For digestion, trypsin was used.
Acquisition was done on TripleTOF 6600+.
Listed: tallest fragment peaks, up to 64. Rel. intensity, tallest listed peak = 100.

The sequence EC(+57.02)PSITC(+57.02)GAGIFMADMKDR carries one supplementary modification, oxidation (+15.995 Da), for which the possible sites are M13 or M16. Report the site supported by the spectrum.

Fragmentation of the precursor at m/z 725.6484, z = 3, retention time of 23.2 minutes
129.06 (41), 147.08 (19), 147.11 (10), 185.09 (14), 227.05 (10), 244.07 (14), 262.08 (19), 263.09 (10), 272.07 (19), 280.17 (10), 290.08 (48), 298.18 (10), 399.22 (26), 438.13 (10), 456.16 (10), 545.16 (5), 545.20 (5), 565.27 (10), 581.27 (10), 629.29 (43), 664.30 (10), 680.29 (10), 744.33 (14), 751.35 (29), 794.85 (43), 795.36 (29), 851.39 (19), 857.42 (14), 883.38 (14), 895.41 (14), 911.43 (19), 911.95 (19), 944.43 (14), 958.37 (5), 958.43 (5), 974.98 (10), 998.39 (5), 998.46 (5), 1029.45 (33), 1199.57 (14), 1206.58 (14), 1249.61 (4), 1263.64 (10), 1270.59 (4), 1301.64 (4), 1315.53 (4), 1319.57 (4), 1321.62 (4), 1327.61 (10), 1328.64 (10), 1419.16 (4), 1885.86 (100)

The site that agrees with y4 at 565.27, y5 at 680.29 and y6 at 751.35 is M16 and not M13. The modification is assigned to M16: EC(+57.02)PSITC(+57.02)GAGIFMADM(+15.99)KDR.

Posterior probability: 0.99
Assignments: internal GA at 129.06, a2 at 262.08, b2-18 at 272.07, b2 at 290.08, internal PSIT at 399.22, b4-18 at 456.16, y4 at 565.27, y17^3+ at 629.29, y12^2+ at 664.30, y5 at 680.29, y13^2+ at 744.33, y6 at 751.35, y14^2+ at 794.85, y15^2+ at 851.39, b9-18 at 958.37, y8 at 1029.45, y10 at 1199.57, y11 at 1270.59, y12 at 1327.61, y17 at 1885.86